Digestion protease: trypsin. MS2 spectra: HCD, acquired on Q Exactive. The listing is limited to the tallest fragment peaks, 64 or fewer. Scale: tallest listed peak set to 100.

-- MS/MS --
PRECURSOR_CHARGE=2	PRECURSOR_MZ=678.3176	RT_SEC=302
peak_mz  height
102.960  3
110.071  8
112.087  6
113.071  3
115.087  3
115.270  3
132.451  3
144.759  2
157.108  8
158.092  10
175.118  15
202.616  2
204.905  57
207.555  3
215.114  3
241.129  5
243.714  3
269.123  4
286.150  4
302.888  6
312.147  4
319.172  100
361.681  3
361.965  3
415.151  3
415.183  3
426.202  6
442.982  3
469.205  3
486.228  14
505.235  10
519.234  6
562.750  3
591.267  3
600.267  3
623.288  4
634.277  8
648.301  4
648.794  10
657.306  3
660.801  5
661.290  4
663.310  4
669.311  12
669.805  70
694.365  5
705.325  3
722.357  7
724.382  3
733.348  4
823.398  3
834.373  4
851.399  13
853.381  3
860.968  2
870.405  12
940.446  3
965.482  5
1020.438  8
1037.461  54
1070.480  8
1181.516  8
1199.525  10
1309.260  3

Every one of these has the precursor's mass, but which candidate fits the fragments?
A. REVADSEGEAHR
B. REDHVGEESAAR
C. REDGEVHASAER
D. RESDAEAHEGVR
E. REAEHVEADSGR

E; REAEHVEADSGR. Matched fragment ions of the b and y series: 7 for A, 7 for B, 7 for C, 7 for D and 21 for E.

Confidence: 0.99
Peak annotations:
110.071 immonium H
112.087 immonium R-17
157.108 y1-18
158.092 y1-17
175.118 y1
215.114 y2-17
269.123 b2-17
286.150 b2
319.172 y3
361.681 b6^2
415.183 int VEAD
426.202 b7^2
469.205 b4-17
486.228 b4
505.235 y5
519.234 b9^2
562.750 b10^2
591.267 b11^2
600.267 y11^2
623.288 b5
634.277 y6
669.311 p-18^2
669.805 p-17^2
694.365 a6
705.325 b6-17
722.357 b6
733.348 y7
823.398 a7
834.373 b7-17
851.399 b7
853.381 y8-17
870.405 y8
1020.438 b9-17
1037.461 b9
1070.480 y10
1181.516 b11
1199.525 y11